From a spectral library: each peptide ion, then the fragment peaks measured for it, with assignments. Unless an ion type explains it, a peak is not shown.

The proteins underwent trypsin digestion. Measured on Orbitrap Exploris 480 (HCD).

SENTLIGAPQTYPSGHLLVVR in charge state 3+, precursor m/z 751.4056
110.071 100 H immonium
136.076 323 Y immonium
143.118 155 internal IG-CO
171.113 52 internal IG
175.119 126 y1
189.087 90 a2
217.082 144 b2
226.119 259 internal PQ
309.156 118 internal PQT-H2O
327.166 145 internal PQT
331.125 61 b3
414.162 167 b4-H2O
432.173 139 b4
489.299 91 y9++
490.230 69 internal PQTY
517.262 54 a5
527.247 142 b5-H2O
545.257 54 b5
724.903 78 y13-H2O++
733.909 356 y13++
854.484 48 y16++
880.536 58 y8
977.588 999 y9
1140.653 213 y10
1241.701 225 y11
1466.810 74 y13
Match confidence: 0.99